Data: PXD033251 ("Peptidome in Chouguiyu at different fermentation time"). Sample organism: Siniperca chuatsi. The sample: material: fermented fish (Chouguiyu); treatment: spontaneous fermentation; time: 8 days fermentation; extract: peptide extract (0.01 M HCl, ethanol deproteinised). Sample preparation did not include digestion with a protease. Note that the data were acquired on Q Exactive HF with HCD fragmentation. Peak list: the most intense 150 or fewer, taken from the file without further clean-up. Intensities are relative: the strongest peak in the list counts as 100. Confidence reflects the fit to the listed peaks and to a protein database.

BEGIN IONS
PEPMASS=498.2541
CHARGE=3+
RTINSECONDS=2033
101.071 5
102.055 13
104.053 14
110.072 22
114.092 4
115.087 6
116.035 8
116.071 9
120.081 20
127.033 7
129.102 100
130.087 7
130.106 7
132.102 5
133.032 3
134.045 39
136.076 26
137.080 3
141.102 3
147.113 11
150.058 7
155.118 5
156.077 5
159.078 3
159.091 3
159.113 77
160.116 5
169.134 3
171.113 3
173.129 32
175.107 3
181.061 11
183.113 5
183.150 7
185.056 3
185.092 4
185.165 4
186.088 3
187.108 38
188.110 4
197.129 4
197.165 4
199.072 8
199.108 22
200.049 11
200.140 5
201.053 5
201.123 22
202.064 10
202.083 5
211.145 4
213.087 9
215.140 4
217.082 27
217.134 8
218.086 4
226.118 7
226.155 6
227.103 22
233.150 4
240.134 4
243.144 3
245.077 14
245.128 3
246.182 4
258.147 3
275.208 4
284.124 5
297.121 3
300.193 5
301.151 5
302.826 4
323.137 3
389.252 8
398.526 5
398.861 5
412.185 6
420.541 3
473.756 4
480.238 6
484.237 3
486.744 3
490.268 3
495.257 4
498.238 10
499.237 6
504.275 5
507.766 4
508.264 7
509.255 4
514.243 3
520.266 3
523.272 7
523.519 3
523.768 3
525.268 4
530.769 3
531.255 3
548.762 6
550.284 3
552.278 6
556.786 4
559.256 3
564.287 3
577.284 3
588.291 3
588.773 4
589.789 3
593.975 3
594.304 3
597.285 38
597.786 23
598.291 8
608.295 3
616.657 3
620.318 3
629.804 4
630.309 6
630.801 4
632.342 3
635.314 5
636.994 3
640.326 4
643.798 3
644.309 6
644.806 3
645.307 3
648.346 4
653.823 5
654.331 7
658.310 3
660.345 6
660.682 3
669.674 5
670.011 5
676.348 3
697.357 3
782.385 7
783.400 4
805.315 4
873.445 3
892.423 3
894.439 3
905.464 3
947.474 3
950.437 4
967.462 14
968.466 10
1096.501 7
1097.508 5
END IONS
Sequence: SVIPEGQFMDNKK [99%]
Bond coverage: 10 of 12
Stretches of unproven order: S1-V2, G6-Q7
Ions assigned: 129.102 is y1-H2O+, 159.113 is a2+, 187.108 is b2+, 597.285 is y10++, 597.786 is y10++ iso1, 120.081 is immonium F, 104.053 is immonium M, 967.462 is y8+, 102.055 is immonium E, 147.113 is y1+, 968.466 is y8+ iso1, 598.291 is y10++ iso2, 389.252 is y3+, 782.385 is y6+, 130.106 is y1-H2O+ iso1, 1096.501 is y9+, 130.087 is y1-NH3+, 412.185 is PEGQ internal, 548.762 is y9++, 635.314 is y5+, 101.071 is immonium Q, 398.526 is y10+++, 1097.508 is y9+ iso1, 504.275 is y4+, 284.124 is PEG internal, 300.193 is b3+, 653.823 is y11++, 160.116 is a2+ iso1, 398.861 is y10+++ iso1, 275.208 is y2+, 950.437 is y8-NH3+, 588.773 is y10-NH3++, 188.110 is b2+ iso1, 484.237 is y8++, 892.423 is y7-H2O+